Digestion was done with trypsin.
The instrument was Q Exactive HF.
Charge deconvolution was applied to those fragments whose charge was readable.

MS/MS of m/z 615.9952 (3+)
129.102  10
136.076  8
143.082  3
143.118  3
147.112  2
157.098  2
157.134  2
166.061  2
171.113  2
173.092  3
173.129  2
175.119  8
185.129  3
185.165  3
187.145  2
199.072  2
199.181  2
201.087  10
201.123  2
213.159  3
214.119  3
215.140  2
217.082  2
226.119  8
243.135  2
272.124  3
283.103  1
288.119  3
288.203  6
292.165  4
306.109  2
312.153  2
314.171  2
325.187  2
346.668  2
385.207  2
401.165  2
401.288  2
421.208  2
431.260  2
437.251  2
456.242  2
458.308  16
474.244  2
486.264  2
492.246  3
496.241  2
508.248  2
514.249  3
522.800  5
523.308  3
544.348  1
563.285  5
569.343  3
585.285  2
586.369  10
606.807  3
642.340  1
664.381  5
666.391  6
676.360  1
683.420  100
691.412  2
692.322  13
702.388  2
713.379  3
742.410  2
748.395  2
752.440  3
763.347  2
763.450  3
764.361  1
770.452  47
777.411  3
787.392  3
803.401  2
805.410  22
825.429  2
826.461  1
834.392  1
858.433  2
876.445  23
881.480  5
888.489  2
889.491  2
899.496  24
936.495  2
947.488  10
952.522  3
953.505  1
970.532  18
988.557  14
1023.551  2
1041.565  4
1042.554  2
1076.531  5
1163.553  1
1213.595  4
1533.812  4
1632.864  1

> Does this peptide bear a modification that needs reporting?
No, nothing to report.

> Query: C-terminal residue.
Arginine [R].

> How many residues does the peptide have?
17 residues in total.

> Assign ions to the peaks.
  175.119 y1 +R
  288.203 y2 +L
  401.288 y3 +I
  458.308 y4 +G
  586.369 y5 +Q
  683.420 y6 +P
  770.452 y7 +S
  899.496 y8 +E
  970.532 y9 +A
  1041.565 y10 +A
  713.379 y14(2+)
  292.165 b2 +YK
  421.208 b3 +E
  492.246 b4 +A
  563.285 b5 +A
  692.322 b6 +E
  346.668 b6(2+)
  805.410 b7 +L
  876.445 b8 +A
  947.488 b9 +A
  474.244 b9(2+)
  1076.531 b10 +E
  1163.553 b11 +S
  569.343 y5-17
  666.391 y6-17
  752.440 y7-18
  881.480 y8-18
  952.522 y9-18
  953.505 y9-17
  1023.551 y10-18
  787.392 b7-18
  858.433 b8-18
  777.411 a7
  143.082 internal AA
  143.118 internal GI-28
  157.134 internal LA-28
  171.113 internal GI
  173.092 internal EA-28
  185.129 internal LA
  199.072 internal ES-18
  201.087 internal EA
  215.140 internal EL-28
  217.082 internal ES
  226.119 internal PQ
  243.135 internal EL
  272.124 internal EAA
  288.119 internal AES
  314.171 internal AEL
  385.207 internal AAEL
  401.165 internal EAAE
  136.076 imm. Y

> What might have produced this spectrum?
YKEAAELAAESPQGILR
Certainty: 98%

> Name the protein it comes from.
Clathrin heavy chain 1 (CHC1, Q0WNJ6), residues 390 to 406; number of other genes with the same peptide: 3.

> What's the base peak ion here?
mz=683.420; ion=y6; description=the last 6 residues (PQGILR), charge 1+